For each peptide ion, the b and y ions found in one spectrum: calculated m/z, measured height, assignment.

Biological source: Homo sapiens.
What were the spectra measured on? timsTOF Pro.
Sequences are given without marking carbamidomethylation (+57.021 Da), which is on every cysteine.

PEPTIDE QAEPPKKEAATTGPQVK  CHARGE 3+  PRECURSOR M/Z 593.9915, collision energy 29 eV
(200.103 100) <b2>
(264.661 75) <y5++>
(315.184 47) <y6++>
(329.146 46) <b3>
(426.198 51) <b4>
(471.293 50) <y4>
(490.264 49) <b9++>
(523.251 46) <b5>
(528.314 33) <y5>
(629.362 23) <y6>
(651.346 52) <b6>
(677.888 66) <y13++>
(703.867 72) <b14++>
(726.414 50) <y14++>
(730.409 58) <y7>
(767.897 45) <b15++>
(779.441 59) <b7>
(790.936 65) <y15++>
(801.446 38) <y8>
(826.454 42) <y16++>
(872.484 38) <y9>
(1050.558 38) <b10>

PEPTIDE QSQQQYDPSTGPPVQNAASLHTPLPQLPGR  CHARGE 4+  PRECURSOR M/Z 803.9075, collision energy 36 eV
(329.193 91) <y3>
(344.156 36) <b3>
(439.266 16) <y8++>
(442.277 40) <y4>
(472.215 100) <b4>
(558.320 71) <y10++>
(600.274 38) <b5>
(667.389 38) <y6>
(763.337 56) <b6>
(786.436 55) <y15++>
(850.466 46) <y16++>
(877.525 61) <y8>
(878.364 35) <b7>
(900.000 11) <y17++>
(948.526 36) <y18++>
(978.573 19) <y9>
(997.053 64) <y19++>
(1025.563 42) <y20++>
(1076.087 20) <y21++>
(1115.632 16) <y10>
(1119.603 36) <y22++>
(1163.496 51) <b10>
(1168.130 42) <y23++>
(1220.518 35) <b11>
(1571.865 25) <y15>

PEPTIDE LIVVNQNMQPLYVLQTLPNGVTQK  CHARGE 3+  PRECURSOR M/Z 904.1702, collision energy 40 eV
(227.175 19) <b2>
(326.244 31) <b3>
(372.206 23) <y7++>
(376.219 67) <y3>
(425.312 11) <b4>
(475.287 21) <y4>
(532.309 22) <y5>
(539.355 25) <b5>
(543.301 12) <y10++>
(646.352 39) <y6>
(667.414 27) <b6>
(743.405 100) <y7>
(781.457 5) <b7>
(835.977 30) <y15++>
(856.489 36) <y8>
(912.497 13) <b8>
(957.536 27) <y9>
(1040.556 21) <b9>
(1085.595 22) <y10>
(1086.578 13) <y19++>
(1137.609 2) <b10>
(1198.679 6) <y11>
(1250.693 6) <b11>
(1297.747 12) <y12>
(1413.756 5) <b12>
(1670.948 16) <y15>

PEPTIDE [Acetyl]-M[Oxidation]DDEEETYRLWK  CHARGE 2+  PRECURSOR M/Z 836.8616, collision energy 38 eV
(333.192 61) <y2>
(420.107 45) <b3>
(446.276 46) <y3>
(549.150 27) <b4>
(602.377 100) <y4>
(678.192 14) <b5>
(765.441 48) <y5>
(866.488 17) <y6>
(995.531 43) <y7>
(1124.573 67) <y8>
(1253.616 23) <y9>

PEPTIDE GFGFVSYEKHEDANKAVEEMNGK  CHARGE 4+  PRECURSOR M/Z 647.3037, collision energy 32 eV
(262.119 21) <b3>
(318.177 40) <y3>
(449.218 15) <y4>
(503.255 34) <y9++>
(508.248 24) <b9++>
(508.255 55) <b5>
(560.277 100) <y10++>
(576.777 43) <b10++>
(578.260 52) <y5>
(595.287 49) <b6>
(595.795 56) <y11++>
(641.299 29) <b11++>
(653.309 66) <y12++>
(698.812 38) <b12++>
(707.303 75) <y6>
(717.830 68) <y13++>
(786.360 60) <y14++>
(806.371 34) <y7>
(850.407 44) <y15++>
(877.408 33) <y8>
(914.928 40) <y16++>
(996.460 37) <y17++>
(1039.976 41) <y18++>
(1152.547 25) <b10>

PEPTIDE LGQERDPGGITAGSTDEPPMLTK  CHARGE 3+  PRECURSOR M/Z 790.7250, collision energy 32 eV
(248.160 50) <y2>
(455.723 69) <b9++>
(492.285 94) <y4>
(562.788 64) <b11++>
(589.338 73) <y5>
(598.307 57) <b12++>
(623.803 100) <y12++>
(626.818 54) <b13++>
(670.334 31) <b14++>
(674.327 66) <y13++>
(686.391 86) <y6>
(699.342 71) <b6>
(815.433 16) <y7>
(842.892 52) <b17++>
(910.438 38) <b9>
(930.460 31) <y8>
(1023.522 12) <b10>
(1031.508 58) <y9>
(1118.540 57) <y10>
(1124.569 13) <b11>
(1175.561 38) <y11>

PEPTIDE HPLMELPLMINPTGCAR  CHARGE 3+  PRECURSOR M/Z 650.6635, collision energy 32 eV
(331.158 43) <y6++>
(361.189 34) <b6++>
(406.187 19) <y3>
(409.715 19) <b7++>
(463.208 15) <y4>
(466.257 23) <b8++>
(479.243 6) <b4>
(531.777 25) <b9++>
(564.256 35) <y5>
(588.319 12) <b10++>
(608.286 31) <b5>
(615.310 21) <y11++>
(661.309 100) <y6>
(721.370 65) <b6>
(775.352 32) <y7>
(818.423 24) <b7>
(888.436 16) <y8>
(888.436 25) <b16++>
(931.507 22) <b8>
(1019.476 20) <y9>
(1062.547 11) <b9>